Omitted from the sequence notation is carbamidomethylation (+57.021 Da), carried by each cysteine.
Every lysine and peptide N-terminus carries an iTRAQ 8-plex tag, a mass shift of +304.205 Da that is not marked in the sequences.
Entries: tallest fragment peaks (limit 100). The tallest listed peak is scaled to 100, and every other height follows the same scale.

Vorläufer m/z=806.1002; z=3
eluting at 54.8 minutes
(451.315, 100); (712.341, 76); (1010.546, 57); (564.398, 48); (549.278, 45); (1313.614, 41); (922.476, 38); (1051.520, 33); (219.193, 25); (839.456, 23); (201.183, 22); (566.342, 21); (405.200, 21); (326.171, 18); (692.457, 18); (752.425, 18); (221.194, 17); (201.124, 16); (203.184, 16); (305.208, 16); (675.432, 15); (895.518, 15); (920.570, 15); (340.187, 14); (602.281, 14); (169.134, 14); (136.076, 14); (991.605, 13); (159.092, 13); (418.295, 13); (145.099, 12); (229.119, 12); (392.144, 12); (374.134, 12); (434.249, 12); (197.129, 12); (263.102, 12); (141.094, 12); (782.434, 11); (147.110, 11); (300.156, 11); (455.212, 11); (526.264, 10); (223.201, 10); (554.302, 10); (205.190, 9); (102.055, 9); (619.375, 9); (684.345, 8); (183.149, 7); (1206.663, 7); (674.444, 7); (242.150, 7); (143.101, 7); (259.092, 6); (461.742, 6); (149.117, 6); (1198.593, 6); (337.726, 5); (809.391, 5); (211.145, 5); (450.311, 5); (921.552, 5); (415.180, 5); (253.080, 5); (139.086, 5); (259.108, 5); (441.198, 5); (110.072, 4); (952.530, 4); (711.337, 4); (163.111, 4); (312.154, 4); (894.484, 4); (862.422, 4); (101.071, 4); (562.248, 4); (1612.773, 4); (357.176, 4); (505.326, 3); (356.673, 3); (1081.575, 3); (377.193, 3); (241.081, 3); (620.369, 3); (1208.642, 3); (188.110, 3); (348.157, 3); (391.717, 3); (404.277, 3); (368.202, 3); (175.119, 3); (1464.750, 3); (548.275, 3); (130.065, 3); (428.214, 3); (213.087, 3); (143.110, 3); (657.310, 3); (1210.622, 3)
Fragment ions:
451.315 y(1)
566.342 y(2)
752.425 y(3)
839.456 y(4)
952.530 y(5)
1081.575 y(6)
1210.622 y(7)
418.295 b(1)
505.326 b(2)
619.375 b(3)
782.434 b(4)
895.518 b(5)
1010.546 b(6)
1206.663 b(8)
1464.750 b(10)
368.202 y(3)-NH3^2+
1208.642 p^2+
312.154 internal DPV
326.171 internal LDP
441.198 internal DPVE
455.212 internal PVEE
102.055 E immonium
136.076 Y immonium
159.092 W immonium
ID: LSNYLDPVEELSWDK
Conf.: confident, 99%
Other contenders: none close
Mods: only the fixed ones | Formula: C96[13C]14H170N24[15N]2O34 | Calculated monoisotopic mass: 2415.2783 Da | Error: +0.2 ppm | Share of listed intensity explained: 30% | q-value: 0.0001 | Precursor neutral mass: 2415.279 Da | Order not shown by the fragments: P7-V8

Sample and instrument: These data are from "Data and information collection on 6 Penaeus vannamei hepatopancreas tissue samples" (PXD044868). The material is from Penaeus vannamei. The proteins were cleaved with trypsin. Tandem mass spectra were obtained on Q Exactive HF.